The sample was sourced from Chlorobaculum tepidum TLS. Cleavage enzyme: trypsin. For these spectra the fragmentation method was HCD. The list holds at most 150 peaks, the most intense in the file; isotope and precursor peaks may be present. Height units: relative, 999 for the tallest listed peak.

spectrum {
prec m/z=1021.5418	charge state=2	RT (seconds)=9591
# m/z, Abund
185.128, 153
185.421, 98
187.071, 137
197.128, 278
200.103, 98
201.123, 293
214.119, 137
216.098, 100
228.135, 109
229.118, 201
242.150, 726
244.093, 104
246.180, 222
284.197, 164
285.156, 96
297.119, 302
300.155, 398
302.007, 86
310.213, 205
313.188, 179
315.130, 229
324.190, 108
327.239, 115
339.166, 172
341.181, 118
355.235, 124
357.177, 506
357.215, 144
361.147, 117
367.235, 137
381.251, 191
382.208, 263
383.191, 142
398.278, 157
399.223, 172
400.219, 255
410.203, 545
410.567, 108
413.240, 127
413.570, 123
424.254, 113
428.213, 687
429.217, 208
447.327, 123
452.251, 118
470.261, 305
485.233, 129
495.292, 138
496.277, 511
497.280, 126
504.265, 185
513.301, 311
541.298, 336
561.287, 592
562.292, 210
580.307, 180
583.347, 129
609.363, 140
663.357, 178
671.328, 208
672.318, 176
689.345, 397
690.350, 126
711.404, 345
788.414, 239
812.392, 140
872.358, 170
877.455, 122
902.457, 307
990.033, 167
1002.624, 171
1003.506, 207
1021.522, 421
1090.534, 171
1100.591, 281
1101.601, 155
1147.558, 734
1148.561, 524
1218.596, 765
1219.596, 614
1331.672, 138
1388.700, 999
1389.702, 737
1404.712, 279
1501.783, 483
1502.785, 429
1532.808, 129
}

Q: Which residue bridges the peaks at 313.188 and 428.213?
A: They sit 115.025 apart, and that matches aspartate (D) (residue mass 115.027).

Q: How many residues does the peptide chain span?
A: The peptide has 21 residues.

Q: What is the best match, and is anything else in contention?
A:
  AGLADILGLAGSTNVQGEEVK | confident, 99%

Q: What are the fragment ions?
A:
- internal LA, 185.13
- internal AD, 187.07
- internal DI-CO, 201.12
- internal NV, 214.12
- internal TN, 216.10
- internal VQ, 228.14
- internal DI, 229.12
- b3, 242.15
- y2, 246.18
- internal ILG, 284.20
- internal VQG, 285.16
- internal QGE-H2O, 297.12
- internal LAD, 300.16
- b4, 313.19
- internal QGE, 315.13
- internal LGLA, 355.24
- internal GLAD, 357.18
- y3-H2O, 357.22
- internal DILG, 399.22
- a5, 400.22
- b5-H2O, 410.20
- internal LADI, 413.24
- b5, 428.21
- b5 isotope, 429.22
- y4, 504.27
- a6, 513.30
- b6, 541.30
- y5, 561.29
- y5 isotope, 562.29
- y6-NH3, 672.32
- y6, 689.35
- y6 isotope, 690.35
- b8, 711.40
- y7, 788.41
- y8, 902.46
- y9, 1003.51
- y10, 1090.53
- y11, 1147.56
- y11 isotope, 1148.56
- y12, 1218.60
- y12 isotope, 1219.60
- y13, 1331.67
- y14, 1388.70
- y14 isotope, 1389.70
- y15, 1501.78
- y15 isotope, 1502.79